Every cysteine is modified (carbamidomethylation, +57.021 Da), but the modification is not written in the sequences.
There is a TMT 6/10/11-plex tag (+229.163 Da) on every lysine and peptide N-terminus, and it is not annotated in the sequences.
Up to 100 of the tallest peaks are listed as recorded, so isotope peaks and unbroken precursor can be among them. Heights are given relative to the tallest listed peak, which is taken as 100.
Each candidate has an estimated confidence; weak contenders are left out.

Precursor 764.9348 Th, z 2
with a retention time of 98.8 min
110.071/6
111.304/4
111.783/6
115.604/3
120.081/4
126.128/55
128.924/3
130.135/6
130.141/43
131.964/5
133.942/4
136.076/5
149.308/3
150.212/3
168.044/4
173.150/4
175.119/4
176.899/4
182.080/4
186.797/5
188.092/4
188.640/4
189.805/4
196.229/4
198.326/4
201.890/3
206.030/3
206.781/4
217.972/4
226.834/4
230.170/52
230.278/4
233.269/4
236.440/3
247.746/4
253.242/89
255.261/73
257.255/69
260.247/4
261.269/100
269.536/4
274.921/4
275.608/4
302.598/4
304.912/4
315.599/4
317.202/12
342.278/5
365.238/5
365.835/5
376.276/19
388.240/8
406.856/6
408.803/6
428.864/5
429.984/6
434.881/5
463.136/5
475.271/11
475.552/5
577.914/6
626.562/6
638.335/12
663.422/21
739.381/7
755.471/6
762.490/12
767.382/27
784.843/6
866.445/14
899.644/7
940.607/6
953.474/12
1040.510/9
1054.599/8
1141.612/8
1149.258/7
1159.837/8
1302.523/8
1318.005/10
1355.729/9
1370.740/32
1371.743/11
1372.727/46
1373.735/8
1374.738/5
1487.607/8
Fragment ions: 376.276 [y1], 663.422 [y4], 762.490 [y5], 1054.599 [y7], 317.202 [b1], 388.240 [b2], 475.271 [b3], 638.335 [b4], 767.382 [b5], 866.445 [b6], 953.474 [b7], 1040.510 [b8], 739.381 [a5], 136.076 [immonium Y], 230.170 [intact tag], 126.128 [reporter ion], 130.135 [reporter ion], 130.141 [reporter ion]
Interpretation: SASYEVSSLK 0.99
Mods: only the fixed ones
Calculated mass: 1527.8550 Da
Precursor error: +0.0 ppm
Matched intensity: 31%
Cleavages seen: 9 of 9
Stretches of unproven order: none

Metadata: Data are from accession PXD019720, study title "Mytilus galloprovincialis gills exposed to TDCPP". Source organism: Mytilus galloprovincialis. Experimental condition: run type: fraction series; material: gills; mixed conditions: control, solvent control (acetone) and TDCPP 10 µg/L at 7 and 28 days; extract: high pH reversed-phase peptide fraction; fraction: fraction 7. Peptides were generated by digestion with trypsin. These spectra were measured on LTQ Orbitrap Elite.